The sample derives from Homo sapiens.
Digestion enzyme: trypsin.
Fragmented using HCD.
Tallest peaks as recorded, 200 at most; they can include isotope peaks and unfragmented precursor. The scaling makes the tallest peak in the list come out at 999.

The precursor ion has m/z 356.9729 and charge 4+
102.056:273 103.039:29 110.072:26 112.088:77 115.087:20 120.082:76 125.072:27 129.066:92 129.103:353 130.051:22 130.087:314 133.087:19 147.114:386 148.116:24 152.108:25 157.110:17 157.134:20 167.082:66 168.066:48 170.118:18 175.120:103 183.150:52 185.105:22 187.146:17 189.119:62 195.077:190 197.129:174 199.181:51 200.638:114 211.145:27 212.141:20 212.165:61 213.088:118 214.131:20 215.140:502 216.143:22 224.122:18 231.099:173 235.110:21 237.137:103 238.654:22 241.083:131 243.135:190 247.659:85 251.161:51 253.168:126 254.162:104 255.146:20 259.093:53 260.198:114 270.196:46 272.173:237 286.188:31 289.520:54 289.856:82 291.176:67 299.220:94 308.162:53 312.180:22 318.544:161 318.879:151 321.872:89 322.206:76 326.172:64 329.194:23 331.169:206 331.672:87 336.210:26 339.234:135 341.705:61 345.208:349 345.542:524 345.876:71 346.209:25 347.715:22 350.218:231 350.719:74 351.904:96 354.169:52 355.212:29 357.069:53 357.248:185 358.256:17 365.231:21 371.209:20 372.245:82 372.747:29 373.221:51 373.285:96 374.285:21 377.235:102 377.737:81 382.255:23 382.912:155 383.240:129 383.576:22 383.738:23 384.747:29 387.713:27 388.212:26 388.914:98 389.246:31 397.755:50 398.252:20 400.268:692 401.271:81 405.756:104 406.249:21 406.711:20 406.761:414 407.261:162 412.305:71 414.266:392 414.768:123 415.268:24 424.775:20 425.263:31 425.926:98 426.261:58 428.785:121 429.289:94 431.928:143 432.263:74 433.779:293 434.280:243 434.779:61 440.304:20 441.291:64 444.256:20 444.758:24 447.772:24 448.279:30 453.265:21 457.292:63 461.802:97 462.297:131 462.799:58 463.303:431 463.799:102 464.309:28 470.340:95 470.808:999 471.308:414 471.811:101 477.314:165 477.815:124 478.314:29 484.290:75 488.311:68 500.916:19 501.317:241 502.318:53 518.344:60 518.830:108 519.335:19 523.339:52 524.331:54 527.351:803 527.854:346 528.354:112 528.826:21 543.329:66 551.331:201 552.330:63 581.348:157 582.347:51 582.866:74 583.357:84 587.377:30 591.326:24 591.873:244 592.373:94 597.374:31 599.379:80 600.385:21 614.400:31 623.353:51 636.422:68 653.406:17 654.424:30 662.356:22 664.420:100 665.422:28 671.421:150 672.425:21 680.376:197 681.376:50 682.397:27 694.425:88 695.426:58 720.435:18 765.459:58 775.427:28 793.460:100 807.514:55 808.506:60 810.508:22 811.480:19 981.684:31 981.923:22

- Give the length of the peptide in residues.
  Residues: 12.

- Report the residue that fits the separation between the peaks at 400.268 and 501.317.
  The gap is 101.049, which matches threonine (T), residue mass 101.048.

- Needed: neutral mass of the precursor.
  1423.862 Da, where the mass equals 4 times (m/z − 1.00728).

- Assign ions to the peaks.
  y1 (147.114) | y3 (400.268) | y3²⁺ (200.638) | y4 (501.317) | y4²⁺ (251.161) | y5 (614.400) | y6 (671.421) | y7²⁺ (414.266) | y8²⁺ (470.808) | y9²⁺ (527.351) | y9³⁺ (351.904) | y10²⁺ (591.873) | b2 (243.135) | y1-H2O (129.103) | y1-NH3 (130.087) | y2-NH3 (286.188) | y3-H2O (382.255) | y3-NH3 (383.240) | y4-NH3 (484.290) | y5-NH3 (597.374) | y6-H2O (653.406) | y7-NH3²⁺ (405.756) | y8-H2O²⁺ (461.802) | y8-NH3²⁺ (462.297) | y9-H2O²⁺ (518.344) | y10-H2O²⁺ (582.866) | y10-NH3²⁺ (583.357) | b3-H2O (354.169) | b7-H2O (793.460) | a2 (215.140) | internal-RG (214.131) | internal-EE-CO (231.099) | internal-EE-H2O (241.083) | internal-PR (254.162) | internal-EE (259.093) | internal-LR (270.196) | internal-TPR (355.212) | immonium E (102.056) | immonium R-NH3 (112.088) | y1 M+1 (148.116) | a2 M+1 (216.143) | y3 M+1 (401.271) | y7²⁺ M+1 (414.768) | y7²⁺ M+2 (415.268) | y8-NH3²⁺ M+1 (462.799) | y8²⁺ M+1 (471.308) | y8²⁺ M+2 (471.811) | y4 M+1 (502.318) | y9²⁺ M+1 (527.854) | y9²⁺ M+2 (528.354) | y10²⁺ M+1 (592.373) | y6 M+1 (672.425)

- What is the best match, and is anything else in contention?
  LEEILRGLTPRK
Chance of being right: 0.99